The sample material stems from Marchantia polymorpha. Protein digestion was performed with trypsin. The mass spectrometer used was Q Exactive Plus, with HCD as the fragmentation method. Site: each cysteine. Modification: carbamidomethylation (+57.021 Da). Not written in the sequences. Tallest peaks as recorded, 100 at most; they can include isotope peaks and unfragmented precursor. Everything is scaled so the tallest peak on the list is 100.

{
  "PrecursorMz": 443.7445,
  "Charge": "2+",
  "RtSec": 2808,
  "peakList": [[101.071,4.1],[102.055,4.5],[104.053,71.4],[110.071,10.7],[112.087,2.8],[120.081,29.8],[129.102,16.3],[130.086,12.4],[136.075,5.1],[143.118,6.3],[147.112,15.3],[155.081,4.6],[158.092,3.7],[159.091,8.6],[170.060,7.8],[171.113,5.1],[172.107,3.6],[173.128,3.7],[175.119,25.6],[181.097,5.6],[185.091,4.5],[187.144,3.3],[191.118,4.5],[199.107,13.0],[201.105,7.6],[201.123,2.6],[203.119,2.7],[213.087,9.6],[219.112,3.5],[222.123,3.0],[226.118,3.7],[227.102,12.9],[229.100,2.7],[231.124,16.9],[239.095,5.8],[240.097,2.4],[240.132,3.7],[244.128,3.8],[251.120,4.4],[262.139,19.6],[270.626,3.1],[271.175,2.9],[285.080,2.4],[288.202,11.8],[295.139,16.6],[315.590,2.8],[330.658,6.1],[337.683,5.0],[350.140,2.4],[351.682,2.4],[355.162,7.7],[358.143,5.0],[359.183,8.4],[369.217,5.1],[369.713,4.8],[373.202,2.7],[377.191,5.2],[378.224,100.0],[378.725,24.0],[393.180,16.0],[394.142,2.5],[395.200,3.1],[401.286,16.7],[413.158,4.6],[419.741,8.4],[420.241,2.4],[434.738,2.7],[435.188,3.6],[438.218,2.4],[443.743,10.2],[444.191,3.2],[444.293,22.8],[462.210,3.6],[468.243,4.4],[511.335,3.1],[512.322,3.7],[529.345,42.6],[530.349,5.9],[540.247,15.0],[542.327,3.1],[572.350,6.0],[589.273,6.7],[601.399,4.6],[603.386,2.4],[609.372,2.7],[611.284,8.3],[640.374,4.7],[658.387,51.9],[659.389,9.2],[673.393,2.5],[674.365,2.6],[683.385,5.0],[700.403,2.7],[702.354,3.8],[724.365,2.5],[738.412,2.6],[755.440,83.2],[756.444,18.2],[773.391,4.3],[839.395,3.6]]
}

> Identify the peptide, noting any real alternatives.
MPEQLIR, 0.98

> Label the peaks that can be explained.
[(175.119, "y(1)"), (288.202, "y(2)"), (401.286, "y(3)"), (529.345, "y(4)"), (658.387, "y(5)"), (755.440, "y(6)"), (378.224, "y(6)^2"), (229.100, "b(2)"), (358.143, "b(3)"), (158.092, "y(1)-17"), (271.175, "y(2)-17"), (511.335, "y(4)-18"), (512.322, "y(4)-17"), (640.374, "y(5)-18"), (738.412, "y(6)-17"), (369.217, "y(6)-18^2"), (369.713, "y(6)-17^2"), (201.105, "a(2)"), (434.738, "precursor-18^2"), (443.743, "precursor^2"), (199.107, "internal-PE-28"), (227.102, "internal-PE"), (355.162, "internal-PEQ"), (468.243, "internal-PEQL"), (101.071, "imm. Q"), (102.055, "imm. E"), (104.053, "imm. M"), (112.087, "imm. R-17"), (378.725, "y(6)^2+i"), (530.349, "y(4)+i"), (659.389, "y(5)+i"), (756.444, "y(6)+i")]

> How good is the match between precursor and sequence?
The error is +0.3 ppm relative to the theoretical m/z of 443.7444.

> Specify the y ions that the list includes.
y1, y2, y3, y4, y5 and y6.

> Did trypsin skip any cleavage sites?
No.